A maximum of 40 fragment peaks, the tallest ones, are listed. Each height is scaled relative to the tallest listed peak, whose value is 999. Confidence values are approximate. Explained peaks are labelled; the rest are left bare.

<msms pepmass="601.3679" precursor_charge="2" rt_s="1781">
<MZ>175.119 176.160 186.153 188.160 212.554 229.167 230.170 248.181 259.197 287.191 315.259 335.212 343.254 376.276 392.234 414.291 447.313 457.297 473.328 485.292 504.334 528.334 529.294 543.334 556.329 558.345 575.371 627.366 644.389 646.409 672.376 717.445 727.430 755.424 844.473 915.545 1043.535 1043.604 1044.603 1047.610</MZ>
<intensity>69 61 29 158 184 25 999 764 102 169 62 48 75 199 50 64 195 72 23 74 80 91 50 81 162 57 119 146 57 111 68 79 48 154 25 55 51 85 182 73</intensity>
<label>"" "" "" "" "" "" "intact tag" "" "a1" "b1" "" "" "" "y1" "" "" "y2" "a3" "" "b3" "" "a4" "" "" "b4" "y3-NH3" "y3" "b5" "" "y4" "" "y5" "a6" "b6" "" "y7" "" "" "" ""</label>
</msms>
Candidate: (tmt)-GPTAAQAK(tmt) (0.99)
Elemental formula: C47[13C]8H94N12[15N]2O15
Calculated mass: 1200.7232 Da
Intensity explained: 55%
Cleavages seen: 6 of 7
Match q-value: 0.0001
Protein's organism: Mus musculus
Order taken from the database: P2-T3

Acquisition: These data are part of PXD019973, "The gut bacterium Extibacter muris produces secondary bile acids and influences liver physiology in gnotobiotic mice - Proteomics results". The sample was sourced from Mus musculus. Recorded for this sample: material: liver. Proteolysis was carried out with trypsin. The peptides were measured on Q Exactive HF.